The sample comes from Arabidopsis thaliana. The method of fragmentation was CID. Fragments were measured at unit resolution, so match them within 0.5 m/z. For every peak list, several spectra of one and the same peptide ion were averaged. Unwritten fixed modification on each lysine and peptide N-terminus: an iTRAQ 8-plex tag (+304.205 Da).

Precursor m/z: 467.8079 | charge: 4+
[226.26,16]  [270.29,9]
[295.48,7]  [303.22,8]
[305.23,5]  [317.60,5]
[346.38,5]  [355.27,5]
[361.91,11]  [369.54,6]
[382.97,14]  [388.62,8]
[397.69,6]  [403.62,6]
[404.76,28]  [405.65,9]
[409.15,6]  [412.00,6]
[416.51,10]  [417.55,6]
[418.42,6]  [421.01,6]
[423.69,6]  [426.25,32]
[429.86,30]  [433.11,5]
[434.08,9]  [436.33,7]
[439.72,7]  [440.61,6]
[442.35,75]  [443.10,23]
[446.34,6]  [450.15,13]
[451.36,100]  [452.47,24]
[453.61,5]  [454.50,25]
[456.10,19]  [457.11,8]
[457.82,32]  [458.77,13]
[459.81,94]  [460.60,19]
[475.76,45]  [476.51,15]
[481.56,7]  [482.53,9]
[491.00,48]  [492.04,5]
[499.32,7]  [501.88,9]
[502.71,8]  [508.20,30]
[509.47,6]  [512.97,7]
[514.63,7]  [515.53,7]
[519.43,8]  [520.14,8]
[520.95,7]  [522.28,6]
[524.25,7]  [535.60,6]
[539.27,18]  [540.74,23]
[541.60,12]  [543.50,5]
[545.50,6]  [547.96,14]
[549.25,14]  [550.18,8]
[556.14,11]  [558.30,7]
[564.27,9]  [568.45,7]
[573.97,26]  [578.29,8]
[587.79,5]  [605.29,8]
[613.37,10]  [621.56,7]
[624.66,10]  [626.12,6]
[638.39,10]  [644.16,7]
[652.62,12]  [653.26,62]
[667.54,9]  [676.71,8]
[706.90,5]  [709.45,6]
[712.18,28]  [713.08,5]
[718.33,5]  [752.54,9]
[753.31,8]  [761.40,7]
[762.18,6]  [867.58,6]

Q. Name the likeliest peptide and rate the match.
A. NKVPVTGLK
Certainty: 99%

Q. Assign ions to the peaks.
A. y1²⁺ 226.26, y4²⁺ 361.91, b2²⁺ 426.25, y1 451.36, y1+i 452.47, y6²⁺ 459.81, b3²⁺ 475.76, y2 564.27, b5²⁺ 573.97, y3 621.56, b6²⁺ 624.66, b7²⁺ 653.26

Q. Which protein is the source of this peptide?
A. Glutamate--cysteine ligase, chloroplastic (GSH1, P46309), residues 442 to 450.